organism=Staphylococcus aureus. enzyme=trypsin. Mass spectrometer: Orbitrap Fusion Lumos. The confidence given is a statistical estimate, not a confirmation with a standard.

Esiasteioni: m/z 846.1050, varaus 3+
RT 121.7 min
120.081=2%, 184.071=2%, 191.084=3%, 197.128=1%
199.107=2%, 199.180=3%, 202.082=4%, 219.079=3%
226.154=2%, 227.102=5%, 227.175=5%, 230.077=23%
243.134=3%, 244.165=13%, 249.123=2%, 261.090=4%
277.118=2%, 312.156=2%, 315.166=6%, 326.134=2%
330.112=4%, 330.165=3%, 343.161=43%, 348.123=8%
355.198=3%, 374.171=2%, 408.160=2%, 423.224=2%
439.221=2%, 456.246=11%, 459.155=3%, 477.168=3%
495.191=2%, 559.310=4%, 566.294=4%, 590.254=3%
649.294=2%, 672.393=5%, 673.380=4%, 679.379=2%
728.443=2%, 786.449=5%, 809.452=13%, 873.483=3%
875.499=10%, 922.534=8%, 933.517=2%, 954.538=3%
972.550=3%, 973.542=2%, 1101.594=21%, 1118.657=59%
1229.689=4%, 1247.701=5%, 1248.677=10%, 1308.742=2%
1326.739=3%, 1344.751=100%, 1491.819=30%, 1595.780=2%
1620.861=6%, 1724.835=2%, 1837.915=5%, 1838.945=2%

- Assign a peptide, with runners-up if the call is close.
  NDIILESMEFPEPVIHLSVEPK
Estimated confidence: 0.99
Could also be: none

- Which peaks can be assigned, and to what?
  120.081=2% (F immonium), 184.071=2% (unassigned), 191.084=3% (internal SM-28), 197.128=1% (internal PV)
199.107=2% (internal PE-28), 199.180=3% (internal II-28), 202.082=4% (a2), 219.079=3% (internal SM)
226.154=2% (y2-18), 227.102=5% (internal PE), 227.175=5% (internal II), 230.077=23% (b2)
243.134=3% (internal LE), 244.165=13% (y2), 249.123=2% (internal EF-28), 261.090=4% (internal ME)
277.118=2% (internal EF), 312.156=2% (internal LES-18), 315.166=6% (a3), 326.134=2% (b3-17)
330.112=4% (internal ESM-18), 330.165=3% (internal LES), 343.161=43% (b3), 348.123=8% (internal ESM)
355.198=3% (y3-18), 374.171=2% (internal EFP), 408.160=2% (internal MEF), 423.224=2% (internal PEPV)
439.221=2% (b4-17), 456.246=11% (b4), 459.155=3% (unassigned), 477.168=3% (internal ESME)
495.191=2% (internal SMEF), 559.310=4% (y5), 566.294=4% (unassigned), 590.254=3% (unassigned)
649.294=2% (unassigned), 672.393=5% (y6), 673.380=4% (unassigned), 679.379=2% (unassigned)
728.443=2% (unassigned), 786.449=5% (unassigned), 809.452=13% (y7), 873.483=3% (unassigned)
875.499=10% (unassigned), 922.534=8% (y8), 933.517=2% (unassigned), 954.538=3% (unassigned)
972.550=3% (unassigned), 973.542=2% (unassigned), 1101.594=21% (unassigned), 1118.657=59% (y10)
1229.689=4% (y11-18), 1247.701=5% (y11), 1248.677=10% (unassigned), 1308.742=2% (unassigned)
1326.739=3% (y12-18), 1344.751=100% (y12), 1491.819=30% (y13), 1595.780=2% (unassigned)
1620.861=6% (y14), 1724.835=2% (unassigned), 1837.915=5% (unassigned), 1838.945=2% (y16)

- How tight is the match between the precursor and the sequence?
  The mass error is 0.0 ppm, as the calculated m/z is 846.1050.

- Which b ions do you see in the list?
  b2, b3 and b4.

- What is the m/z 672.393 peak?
  The ion observed at m/z 672.393 is y6. It represents the last 6 residues (LSVEPK), charge 1+.